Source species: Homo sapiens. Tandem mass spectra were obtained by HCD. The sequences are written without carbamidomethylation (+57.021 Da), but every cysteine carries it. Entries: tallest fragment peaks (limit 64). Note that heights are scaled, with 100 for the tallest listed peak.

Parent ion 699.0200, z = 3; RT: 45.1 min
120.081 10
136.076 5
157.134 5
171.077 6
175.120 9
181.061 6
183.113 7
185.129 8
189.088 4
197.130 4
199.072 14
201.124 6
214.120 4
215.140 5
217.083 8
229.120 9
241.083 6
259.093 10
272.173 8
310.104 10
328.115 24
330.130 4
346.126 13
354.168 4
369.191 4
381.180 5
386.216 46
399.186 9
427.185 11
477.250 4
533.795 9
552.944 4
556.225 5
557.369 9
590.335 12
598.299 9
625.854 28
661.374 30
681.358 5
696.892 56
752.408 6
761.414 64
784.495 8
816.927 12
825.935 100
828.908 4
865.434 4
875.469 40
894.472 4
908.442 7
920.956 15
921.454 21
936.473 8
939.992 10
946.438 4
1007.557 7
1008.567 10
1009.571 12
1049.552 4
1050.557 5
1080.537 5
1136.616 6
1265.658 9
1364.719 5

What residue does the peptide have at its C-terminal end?
Arginine (R)

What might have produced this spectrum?
ESEVEEAAAIIAQRPDNPR (0.99)

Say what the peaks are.
internal AI-CO at 157.134 | y1 at 175.120 | internal AI at 185.129 | a2 at 189.088 | b2-H2O at 199.072 | internal EV-CO at 201.124 | internal AAA at 214.120 | b2 at 217.083 | internal EV at 229.120 | internal EE-H2O at 241.083 | internal EE at 259.093 | y2 at 272.173 | b3-H2O at 328.115 | internal EEA at 330.130 | b3 at 346.126 | y3-NH3 at 369.191 | y3 at 386.216 | b4-H2O at 427.185 | y8^2 at 477.250 | y9^2 at 533.795 | b5-H2O at 556.225 | y10^2 at 590.335 | y5 at 598.299 | y11^2 at 625.854 | y12^2 at 661.374 | y13^2 at 696.892 | y14-H2O^2 at 752.408 | y14^2 at 761.414 | y15-H2O^2 at 816.927 | y15^2 at 825.935 | y7-NH3 at 865.434 | y16^2 at 875.469 | y8-NH3 at 936.473 | y17^2 at 939.992 | y9-NH3 at 1049.552 | y9-NH3 13C at 1050.557

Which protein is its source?
Drebrin (DBN1, Q16643), residues 273 to 291.

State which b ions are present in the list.
b2 and b3.